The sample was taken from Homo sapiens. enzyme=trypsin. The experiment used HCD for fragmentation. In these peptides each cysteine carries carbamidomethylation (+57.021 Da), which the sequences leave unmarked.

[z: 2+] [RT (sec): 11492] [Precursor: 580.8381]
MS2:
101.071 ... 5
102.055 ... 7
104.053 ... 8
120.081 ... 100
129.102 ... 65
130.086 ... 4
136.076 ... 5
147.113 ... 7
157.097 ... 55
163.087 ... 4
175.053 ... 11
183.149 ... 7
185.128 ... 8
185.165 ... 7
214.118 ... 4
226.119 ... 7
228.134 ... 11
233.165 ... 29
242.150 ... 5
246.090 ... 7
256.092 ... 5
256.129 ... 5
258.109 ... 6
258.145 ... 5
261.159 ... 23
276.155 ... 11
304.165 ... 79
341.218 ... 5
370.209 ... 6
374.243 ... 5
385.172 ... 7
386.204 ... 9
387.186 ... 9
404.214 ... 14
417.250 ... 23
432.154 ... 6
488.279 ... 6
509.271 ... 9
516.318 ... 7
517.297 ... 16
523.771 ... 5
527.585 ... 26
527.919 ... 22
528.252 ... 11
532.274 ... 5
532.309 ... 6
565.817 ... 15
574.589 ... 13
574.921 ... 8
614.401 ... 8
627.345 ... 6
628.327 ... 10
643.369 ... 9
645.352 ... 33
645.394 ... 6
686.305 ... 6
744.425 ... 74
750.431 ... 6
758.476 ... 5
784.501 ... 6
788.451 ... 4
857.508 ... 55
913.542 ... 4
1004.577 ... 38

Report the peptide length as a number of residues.
The peptide is 9 residues long.

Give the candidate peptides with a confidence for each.
[Carbamyl]-LFLVQLQEK (confidence 99%)

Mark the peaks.
- 101.07: immonium Q
- 102.06: immonium E
- 120.08: immonium F
- 129.10: a1
- 130.09: y1-17
- 147.11: y1
- 157.10: b1
- 228.13: internal VQ
- 233.17: internal FL-28
- 242.15: internal QL
- 258.11: internal QE
- 258.15: y2-18
- 261.16: internal FL
- 276.16: y2
- 304.17: b2
- 341.22: internal LVQ
- 370.21: internal QLQ
- 386.20: y3-18
- 387.19: y3-17
- 404.21: y3
- 417.25: b3
- 516.32: b4
- 517.30: y4
- 627.35: b5-17
- 628.33: y5-17
- 645.35: y5
- 744.43: y6
- 857.51: y7
- 1004.58: y8